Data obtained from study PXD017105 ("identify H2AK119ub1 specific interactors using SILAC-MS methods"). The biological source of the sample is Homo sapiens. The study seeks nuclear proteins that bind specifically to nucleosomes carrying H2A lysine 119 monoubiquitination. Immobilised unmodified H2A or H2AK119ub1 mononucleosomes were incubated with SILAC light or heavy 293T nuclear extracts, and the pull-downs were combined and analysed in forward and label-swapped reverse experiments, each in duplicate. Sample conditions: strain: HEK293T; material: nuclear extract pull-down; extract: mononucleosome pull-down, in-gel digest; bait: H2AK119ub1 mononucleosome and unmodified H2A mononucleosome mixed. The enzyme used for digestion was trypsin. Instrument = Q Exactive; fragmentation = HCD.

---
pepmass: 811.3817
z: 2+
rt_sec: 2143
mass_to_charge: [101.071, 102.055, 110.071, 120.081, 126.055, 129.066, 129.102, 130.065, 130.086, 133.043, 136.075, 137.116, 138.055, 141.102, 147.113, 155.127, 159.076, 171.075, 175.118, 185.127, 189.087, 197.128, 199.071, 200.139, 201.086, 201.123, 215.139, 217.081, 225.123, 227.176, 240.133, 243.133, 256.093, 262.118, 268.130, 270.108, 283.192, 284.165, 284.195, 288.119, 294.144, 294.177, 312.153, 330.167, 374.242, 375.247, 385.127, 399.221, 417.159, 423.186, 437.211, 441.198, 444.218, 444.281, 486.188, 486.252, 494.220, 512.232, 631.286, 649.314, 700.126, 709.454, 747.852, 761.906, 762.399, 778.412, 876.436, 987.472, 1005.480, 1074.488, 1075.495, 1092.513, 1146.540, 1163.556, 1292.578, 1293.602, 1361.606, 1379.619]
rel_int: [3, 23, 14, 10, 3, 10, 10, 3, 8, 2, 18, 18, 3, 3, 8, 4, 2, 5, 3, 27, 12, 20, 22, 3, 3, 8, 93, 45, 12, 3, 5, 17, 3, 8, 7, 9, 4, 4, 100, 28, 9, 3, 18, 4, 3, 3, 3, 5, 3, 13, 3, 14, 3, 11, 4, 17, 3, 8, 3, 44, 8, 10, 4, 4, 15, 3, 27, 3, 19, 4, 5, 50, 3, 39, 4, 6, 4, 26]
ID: EISEASENIYSDVR(+10.01) - 99%
Intensity explained: 74% | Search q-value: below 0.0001 | Protein match: Protein ELYS (AHCTF1, Q8WYP5) | Organism: Homo sapiens
Assigned peaks: y2 (284.195), a2 (215.139), y9 (1092.513), int(SE) (217.081), y5 (649.314), y10 (1163.556), int(SEA) (288.119), y1 (185.127), y7 (876.436), y12 (1379.619), a1 (102.055), int(SE-H2O) (199.071), y8 (1005.480), imm Y (136.075), b3-H2O (312.153), b2 (243.133), y4 (486.252), y6 (762.399), b4-H2O (441.198), int(SE-CO) (189.087), b2-H2O (225.123), int(SEA-H2O) (270.108), int(IS) (201.123), b5-H2O (512.232), y3 (399.221), y9-NH3 (1075.495), b3 (330.167), y11 (1292.578), y9-H2O (1074.488), y12-H2O (1361.606), int(EASE) (417.159), y10-NH3 (1146.540), y8-H2O (987.472), int(EA) (201.086), int(AS) (159.076)